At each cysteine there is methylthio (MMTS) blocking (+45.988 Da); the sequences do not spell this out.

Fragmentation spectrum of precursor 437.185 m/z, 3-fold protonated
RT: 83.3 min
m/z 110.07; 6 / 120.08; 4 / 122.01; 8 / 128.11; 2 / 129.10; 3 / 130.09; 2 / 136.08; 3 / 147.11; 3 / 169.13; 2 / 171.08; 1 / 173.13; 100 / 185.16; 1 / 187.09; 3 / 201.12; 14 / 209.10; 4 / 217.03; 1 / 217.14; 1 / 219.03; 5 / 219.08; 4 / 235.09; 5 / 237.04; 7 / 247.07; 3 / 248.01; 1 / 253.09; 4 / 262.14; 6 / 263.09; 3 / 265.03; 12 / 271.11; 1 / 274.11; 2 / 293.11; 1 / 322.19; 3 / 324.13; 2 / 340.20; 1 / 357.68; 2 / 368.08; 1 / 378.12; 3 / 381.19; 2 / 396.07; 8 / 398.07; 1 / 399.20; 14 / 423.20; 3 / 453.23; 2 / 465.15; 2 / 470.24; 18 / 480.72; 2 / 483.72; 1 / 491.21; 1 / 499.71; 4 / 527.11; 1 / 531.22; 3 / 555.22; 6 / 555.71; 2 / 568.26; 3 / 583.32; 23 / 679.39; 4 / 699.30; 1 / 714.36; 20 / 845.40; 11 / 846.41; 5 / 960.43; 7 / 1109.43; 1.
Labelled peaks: [(110.07, "Imm-H"), (129.10, "y1-H2O"), (130.09, "y1-NH3"), (147.11, "y1"), (173.13, "a2"), (201.12, "b2"), (209.10, "internal AH"), (219.08, "internal DM-CO"), (235.09, "internal LC-CO"), (237.04, "internal CD-CO"), (247.07, "internal DM"), (253.09, "internal HD"), (262.14, "y2"), (263.09, "internal LC"), (265.03, "internal CD"), (322.19, "internal LAH"), (324.13, "internal AHD"), (357.68, "y6 2+"), (378.12, "internal LCD"), (381.19, "y3-H2O"), (396.07, "internal CDM"), (399.20, "y3"), (423.20, "y7 2+"), (453.23, "internal MLAH"), (465.15, "b4"), (470.24, "y4"), (480.72, "y8 2+"), (527.11, "internal CDMM"), (555.22, "y9 2+"), (583.32, "y5"), (714.36, "y6"), (845.40, "y7"), (960.43, "y8"), (1109.43, "y9")]
What it could be:
- SLCDMMLAHDK	0.99
Chemical formula: C52H88N14O17S4
Monoisotopic mass: 1308.5335 Da
Intensity explained: 82%
Bond coverage: 9 of 10
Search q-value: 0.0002
Taxon: Rattus norvegicus
Residues the ladder does not order: S1-L2

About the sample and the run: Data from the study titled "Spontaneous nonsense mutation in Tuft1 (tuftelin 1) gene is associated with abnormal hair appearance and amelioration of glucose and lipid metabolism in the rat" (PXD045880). Source organism: Rattus norvegicus. Experimental condition: strain: BXH6 recombinant inbred; material: liver; genotype: wild type. The protease here was trypsin. Fragmentation: HCD; instrument: Orbitrap Exploris 480.